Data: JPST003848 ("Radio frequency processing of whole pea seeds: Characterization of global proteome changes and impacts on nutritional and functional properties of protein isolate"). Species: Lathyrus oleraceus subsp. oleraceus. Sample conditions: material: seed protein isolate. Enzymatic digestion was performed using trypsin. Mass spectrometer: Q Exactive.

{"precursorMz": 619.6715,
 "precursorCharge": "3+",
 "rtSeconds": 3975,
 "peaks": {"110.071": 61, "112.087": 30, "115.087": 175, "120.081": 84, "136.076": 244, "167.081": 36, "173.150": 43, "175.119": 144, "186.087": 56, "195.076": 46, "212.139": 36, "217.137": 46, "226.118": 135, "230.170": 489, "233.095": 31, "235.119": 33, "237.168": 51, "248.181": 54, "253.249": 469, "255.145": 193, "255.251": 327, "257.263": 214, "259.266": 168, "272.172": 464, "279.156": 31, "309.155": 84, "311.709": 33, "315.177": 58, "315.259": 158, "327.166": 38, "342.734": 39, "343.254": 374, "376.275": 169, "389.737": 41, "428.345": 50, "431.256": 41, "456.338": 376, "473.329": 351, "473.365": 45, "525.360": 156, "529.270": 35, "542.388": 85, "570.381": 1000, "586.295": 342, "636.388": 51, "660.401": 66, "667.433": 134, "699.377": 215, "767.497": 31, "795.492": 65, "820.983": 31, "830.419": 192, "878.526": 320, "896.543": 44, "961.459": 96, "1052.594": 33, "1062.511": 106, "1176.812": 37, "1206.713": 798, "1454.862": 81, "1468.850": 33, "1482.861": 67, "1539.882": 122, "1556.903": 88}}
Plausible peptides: {"[TMT6plex]-LINPQTMMLGQEPR": 0.99}
Mods: a TMT 6/10/11-plex tag on the N-terminus; Formula: C77[13C]4H138N21[15N]O23S2; Precursor mass error: +4.1 ppm; Matched intensity: 54%; Bonds covered: 12 of 13; Order not fixed by the main ion series: Q11-E12
Peaks accounted for: b3 = 570.381; cleaved tag = 230.170; y2 = 272.172; b2 = 456.338; b1 = 343.254; y5 = 586.295; b6-18 = 878.526; y6 = 699.377; y2-17 = 255.145; y7 = 830.419; a1 = 315.259; y1 = 175.119; int PQ = 226.118; b4 = 667.433; y9 = 1062.511; y8 = 961.459; a3 = 542.388; int PQT-18 = 309.155; b5 = 795.492; int GQ = 186.087; a2 = 428.345; b6 = 896.543; int PQT = 327.166; y4 = 529.270; a5 = 767.497; int TM = 233.095; imm(R-17) = 112.087